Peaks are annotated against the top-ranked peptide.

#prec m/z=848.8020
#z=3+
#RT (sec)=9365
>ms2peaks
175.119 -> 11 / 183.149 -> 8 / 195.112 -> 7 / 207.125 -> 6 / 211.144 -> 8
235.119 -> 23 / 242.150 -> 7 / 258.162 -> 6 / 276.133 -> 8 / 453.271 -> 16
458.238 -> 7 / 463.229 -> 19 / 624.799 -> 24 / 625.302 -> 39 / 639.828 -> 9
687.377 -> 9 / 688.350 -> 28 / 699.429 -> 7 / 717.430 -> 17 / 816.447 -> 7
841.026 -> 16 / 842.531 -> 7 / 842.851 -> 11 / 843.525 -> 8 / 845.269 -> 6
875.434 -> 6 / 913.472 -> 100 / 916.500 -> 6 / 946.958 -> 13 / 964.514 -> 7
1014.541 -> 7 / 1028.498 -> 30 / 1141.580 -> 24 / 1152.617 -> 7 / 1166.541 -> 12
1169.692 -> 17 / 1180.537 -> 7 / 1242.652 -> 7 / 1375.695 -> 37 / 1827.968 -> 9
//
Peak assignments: y1 +R = 175.119, y6 = 687.377, y8 +PE = 913.472, y9 +D = 1028.498, y10 +L = 1141.580, y11^2+ +H = 639.828, y12 +P = 1375.695, y12^2+ = 688.350, y16 = 1827.968, y18^2+ +TV = 1014.541, b6 = 717.430, b10 = 1169.692, internal-PL-28 = 183.149, internal-PH-28 = 207.125, internal-PL = 211.144, internal-PH = 235.119, internal-IQ = 242.150, internal-QF = 276.133, internal-PLLE = 453.271, internal-PHLD = 463.229
Interpretation: KIQFTVPLLEPHLDPEAAEQIR [probable, 90%]
PTMs: none; Calculated monoisotopic mass: 2543.3748 Da; Matched intensity: 65%; Order not fixed by the main ion series: K1-F4, T5-V6, P7-E10, P15-E16, A17-I21

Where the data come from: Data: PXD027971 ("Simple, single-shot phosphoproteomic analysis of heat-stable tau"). Organisms in this study: Macaca mulatta and Rattus norvegicus. Sample details: material: dorsolateral prefrontal cortex; time: 25.3 years of age; age group: aged; extract: heat-stable fraction, total lysate (unenriched). The proteins underwent trypsin digestion. MS used: Q Exactive.